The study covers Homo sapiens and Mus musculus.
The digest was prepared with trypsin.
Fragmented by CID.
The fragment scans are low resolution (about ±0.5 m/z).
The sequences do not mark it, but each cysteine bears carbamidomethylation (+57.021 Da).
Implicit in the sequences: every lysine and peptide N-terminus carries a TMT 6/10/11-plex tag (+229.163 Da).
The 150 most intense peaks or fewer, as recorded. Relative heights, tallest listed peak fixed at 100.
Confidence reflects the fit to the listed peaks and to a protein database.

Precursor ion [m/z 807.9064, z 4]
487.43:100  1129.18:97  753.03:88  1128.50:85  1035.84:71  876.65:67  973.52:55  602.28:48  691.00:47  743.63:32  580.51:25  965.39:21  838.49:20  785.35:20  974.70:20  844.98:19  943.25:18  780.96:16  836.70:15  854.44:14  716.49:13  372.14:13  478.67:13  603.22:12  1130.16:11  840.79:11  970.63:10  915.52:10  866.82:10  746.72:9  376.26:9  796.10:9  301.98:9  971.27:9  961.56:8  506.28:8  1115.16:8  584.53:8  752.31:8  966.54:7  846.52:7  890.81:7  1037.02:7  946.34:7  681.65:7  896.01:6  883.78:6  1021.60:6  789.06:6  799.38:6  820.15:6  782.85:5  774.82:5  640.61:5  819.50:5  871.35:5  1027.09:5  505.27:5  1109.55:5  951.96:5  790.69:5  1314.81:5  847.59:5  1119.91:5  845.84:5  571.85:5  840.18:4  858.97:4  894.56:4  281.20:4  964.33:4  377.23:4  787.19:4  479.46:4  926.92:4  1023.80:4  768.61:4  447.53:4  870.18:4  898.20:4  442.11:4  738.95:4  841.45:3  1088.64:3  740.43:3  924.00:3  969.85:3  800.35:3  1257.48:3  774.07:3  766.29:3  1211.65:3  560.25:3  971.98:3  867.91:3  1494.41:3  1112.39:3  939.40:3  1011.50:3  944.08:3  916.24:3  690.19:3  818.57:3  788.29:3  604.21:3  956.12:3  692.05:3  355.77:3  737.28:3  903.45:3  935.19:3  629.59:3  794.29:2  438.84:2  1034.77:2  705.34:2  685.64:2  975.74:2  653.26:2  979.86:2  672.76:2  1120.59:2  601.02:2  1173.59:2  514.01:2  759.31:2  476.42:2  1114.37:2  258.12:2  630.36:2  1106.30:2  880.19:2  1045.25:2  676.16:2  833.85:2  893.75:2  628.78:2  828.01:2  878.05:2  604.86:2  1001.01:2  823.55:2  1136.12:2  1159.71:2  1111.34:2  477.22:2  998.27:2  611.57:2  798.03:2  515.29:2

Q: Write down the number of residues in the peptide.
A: Residue count: 25.

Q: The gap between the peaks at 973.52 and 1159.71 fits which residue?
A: Gap of 186.19 observed, consistent with residue mass 186.08 for tryptophan (W).

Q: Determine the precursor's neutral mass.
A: The calculation (m/z − 1.00728) × 4 returns 3227.596 Da.

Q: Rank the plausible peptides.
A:
- CLHSVGQPLTGHGDPVGQWPCNPEK, firm

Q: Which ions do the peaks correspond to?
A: 376.26 -> y1 | 505.27 -> y2 | 602.28 -> y3 | 301.98 -> y3++ | 716.49 -> y4 | 973.52 -> y6 | 1159.71 -> y7 | 580.51 -> y7++ | 1011.50 -> b7 | 844.98 -> b14++ | 943.25 -> b16++ | 1035.84 -> b18++ | 1128.50 -> b19++ | 753.03 -> b19+++ | 785.35 -> b20+++ | 838.49 -> b21+++ | 584.53 -> y3-H2O | 487.43 -> y6++ or y2-H2O | 506.28 -> b7++ or b12+++ | 876.65 -> y5 or b22+++ | 603.22 -> y3 isotope | 974.70 -> y6 isotope